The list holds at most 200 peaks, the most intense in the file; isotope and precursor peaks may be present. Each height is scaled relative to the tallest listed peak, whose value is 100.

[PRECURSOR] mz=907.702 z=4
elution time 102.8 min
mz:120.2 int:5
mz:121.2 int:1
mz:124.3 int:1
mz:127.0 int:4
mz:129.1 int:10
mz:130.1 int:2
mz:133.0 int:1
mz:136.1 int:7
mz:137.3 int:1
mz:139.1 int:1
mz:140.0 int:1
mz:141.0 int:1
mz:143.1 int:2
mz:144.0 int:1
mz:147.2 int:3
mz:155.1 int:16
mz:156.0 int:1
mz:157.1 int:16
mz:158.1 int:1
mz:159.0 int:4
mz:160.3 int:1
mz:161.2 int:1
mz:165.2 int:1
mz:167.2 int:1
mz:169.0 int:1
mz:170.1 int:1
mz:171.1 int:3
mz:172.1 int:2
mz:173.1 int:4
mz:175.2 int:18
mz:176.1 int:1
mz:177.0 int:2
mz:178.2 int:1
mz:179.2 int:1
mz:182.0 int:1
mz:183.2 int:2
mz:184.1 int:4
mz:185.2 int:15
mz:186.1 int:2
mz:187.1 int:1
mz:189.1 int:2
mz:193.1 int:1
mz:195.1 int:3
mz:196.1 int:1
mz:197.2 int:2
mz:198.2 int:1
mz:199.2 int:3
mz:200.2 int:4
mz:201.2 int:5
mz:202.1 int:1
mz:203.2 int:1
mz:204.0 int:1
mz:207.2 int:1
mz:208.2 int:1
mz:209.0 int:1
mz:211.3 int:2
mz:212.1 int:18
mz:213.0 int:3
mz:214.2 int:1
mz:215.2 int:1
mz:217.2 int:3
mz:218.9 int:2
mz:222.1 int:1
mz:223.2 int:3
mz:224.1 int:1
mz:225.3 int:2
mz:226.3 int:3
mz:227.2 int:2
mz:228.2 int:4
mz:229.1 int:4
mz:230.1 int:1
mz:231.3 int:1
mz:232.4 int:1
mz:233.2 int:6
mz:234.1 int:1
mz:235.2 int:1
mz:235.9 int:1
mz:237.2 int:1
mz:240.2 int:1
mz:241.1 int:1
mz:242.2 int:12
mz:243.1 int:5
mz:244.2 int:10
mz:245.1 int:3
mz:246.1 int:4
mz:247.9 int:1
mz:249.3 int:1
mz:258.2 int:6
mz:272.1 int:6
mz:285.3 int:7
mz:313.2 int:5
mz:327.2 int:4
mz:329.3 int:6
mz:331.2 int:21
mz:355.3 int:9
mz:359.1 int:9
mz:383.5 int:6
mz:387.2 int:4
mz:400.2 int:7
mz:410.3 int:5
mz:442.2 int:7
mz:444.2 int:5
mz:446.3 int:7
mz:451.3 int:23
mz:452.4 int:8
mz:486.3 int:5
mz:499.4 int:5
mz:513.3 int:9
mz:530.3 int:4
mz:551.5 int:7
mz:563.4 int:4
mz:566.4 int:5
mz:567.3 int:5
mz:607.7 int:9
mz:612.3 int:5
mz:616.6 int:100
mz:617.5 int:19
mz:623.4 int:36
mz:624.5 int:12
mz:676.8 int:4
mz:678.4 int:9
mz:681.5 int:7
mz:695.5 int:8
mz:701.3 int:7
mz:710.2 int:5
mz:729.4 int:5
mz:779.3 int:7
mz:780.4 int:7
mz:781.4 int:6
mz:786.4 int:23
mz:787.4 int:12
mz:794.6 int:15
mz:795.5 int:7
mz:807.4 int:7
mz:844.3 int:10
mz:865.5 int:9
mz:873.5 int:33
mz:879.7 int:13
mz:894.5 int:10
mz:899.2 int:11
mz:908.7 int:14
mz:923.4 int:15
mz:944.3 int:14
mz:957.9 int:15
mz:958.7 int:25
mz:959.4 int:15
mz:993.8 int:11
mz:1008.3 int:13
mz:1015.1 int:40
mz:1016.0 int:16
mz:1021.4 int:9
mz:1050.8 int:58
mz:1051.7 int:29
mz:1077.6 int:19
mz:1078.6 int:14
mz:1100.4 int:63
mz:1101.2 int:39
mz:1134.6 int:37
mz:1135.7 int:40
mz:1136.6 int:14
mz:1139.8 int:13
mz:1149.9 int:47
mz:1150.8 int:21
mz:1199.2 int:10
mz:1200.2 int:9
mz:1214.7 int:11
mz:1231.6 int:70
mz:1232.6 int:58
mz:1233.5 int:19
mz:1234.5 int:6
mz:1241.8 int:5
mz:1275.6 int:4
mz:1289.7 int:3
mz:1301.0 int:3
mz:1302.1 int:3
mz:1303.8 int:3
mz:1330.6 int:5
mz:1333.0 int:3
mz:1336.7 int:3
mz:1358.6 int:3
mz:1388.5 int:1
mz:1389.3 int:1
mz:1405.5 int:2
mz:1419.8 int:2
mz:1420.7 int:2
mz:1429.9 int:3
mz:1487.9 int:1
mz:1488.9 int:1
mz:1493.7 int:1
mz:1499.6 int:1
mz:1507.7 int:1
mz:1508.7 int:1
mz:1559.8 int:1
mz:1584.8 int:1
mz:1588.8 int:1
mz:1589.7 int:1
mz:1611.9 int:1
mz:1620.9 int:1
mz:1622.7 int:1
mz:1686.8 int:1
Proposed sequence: LAGAEAVSLWHADADLHGVDAVVVPGGFSYGDYLR
How sure: confident, 99%
Not ruled out: none in contention
Modifications: none; Molecular formula: C165H243N43O50; Share of listed intensity explained: 53%; Cleavages seen: 22 of 34; Measured neutral mass: 3626.779 Da; Order not shown by the fragments: L1-A2, S8-H11, A12-H17, G18-V19, G27-F28, Y33-L34
Ions assigned: 616.6 y(11)^2; 1231.6 y(11); 1100.4 b(22)^2; 1050.8 b(21)^2; 1232.6 y(11) isotope; 1149.9 b(23)^2; 1015.1 b(20)^2; 1135.7 b(11); 1134.6 y(10); 623.4 y(5); 873.5 y(7); 786.4 y(6); 451.3 y(3); 1077.6 y(9); 175.2 y(1); 794.6 b(9)-H2O; 185.2 b(2); 957.9 b(19)^2; 1136.6 b(11) isotope; 1078.6 y(9) isotope; 879.7 b(17)^2; 242.2 b(3); 624.5 y(5) isotope; 787.4 y(6) isotope; 899.2 b(18)-H2O^2 or y(17)-NH3^2; 1199.2 b(24)^2; 513.3 b(6); 452.4 y(3) isotope; 442.2 b(5); 136.1 immonium Y; 285.3 a(4); 795.5 b(9)-H2O isotope; 681.5 b(8)-H2O; 566.4 y(4); 612.3 b(7); 120.2 immonium F; 313.2 b(4); 1303.8 b(13)-H2O; 1429.9 y(13)

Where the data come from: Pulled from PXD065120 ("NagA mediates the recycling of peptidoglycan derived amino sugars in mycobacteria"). Organism: Mycolicibacterium smegmatis. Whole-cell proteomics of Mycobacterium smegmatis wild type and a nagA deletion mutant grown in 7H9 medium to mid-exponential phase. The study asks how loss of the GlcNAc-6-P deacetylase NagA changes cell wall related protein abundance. Sample conditions: material: whole cells; medium: Middlebrook 7H9; time: mid-exponential phase (OD600 0.8); genotype: wild type. enzyme=trypsin. What were the spectra measured on? Orbitrap Fusion. Fragment m/z values are accurate only to about 0.5.